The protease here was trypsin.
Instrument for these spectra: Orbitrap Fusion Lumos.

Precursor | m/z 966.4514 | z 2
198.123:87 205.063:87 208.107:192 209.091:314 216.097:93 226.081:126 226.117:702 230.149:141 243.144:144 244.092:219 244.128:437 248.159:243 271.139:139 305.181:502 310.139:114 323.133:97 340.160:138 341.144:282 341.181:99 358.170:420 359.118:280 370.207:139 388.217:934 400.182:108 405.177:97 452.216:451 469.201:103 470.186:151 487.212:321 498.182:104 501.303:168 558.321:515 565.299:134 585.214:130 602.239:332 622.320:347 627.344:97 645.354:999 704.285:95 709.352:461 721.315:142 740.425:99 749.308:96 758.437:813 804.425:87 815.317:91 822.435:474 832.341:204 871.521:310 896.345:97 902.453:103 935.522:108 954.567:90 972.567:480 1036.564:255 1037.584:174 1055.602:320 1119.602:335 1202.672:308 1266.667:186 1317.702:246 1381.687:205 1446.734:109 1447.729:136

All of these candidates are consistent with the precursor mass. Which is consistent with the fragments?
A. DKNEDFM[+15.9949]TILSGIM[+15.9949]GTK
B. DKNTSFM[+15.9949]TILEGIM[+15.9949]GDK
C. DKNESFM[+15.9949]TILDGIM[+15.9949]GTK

DKNEDFM[+15.9949]TILSGIM[+15.9949]GTK (A). Number of matched b and y ions: 15 for A, 2 for B and 9 for C.

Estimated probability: 0.99
Marked peaks:
* 205.063 = internal-M[+15.9949]G
* 216.097 = internal-NE-CO
* 226.081 = internal-NE-H2O
* 226.117 = b2-H2O+
* 230.149 = y2-H2O+
* 243.144 = internal-KN
* 244.092 = internal-NE
* 244.128 = b2+
* 248.159 = y2+
* 305.181 = y3+
* 340.160 = b3-H2O+
* 341.144 = b3-NH3+
* 358.170 = b3+
* 359.118 = internal-NED
* 388.217 = y4-CH4SO+
* 405.177 = internal-SGIM[+15.9949]
* 452.216 = y4+
* 469.201 = b4-H2O+
* 470.186 = b4-NH3+
* 487.212 = b4+
* 501.303 = y5-CH4SO+
* 558.321 = y6-CH4SO+
* 565.299 = y5+
* 585.214 = b5-NH3+
* 602.239 = b5+
* 622.320 = y6+
* 645.354 = y7-CH4SO+
* 709.352 = y7+
* 721.315 = a6+
* 749.308 = b6+
* 758.437 = y8-CH4SO+
* 804.425 = y8-H2O+
* 822.435 = y8+
* 832.341 = b7-CH4SO+
* 871.521 = y9-CH4SO+
* 896.345 = b7+
* 935.522 = y9+
* 972.567 = y10-CH4SO+
* 1036.564 = y10+
* 1119.602 = y11-CH4SO+
* 1266.667 = y12-CH4SO+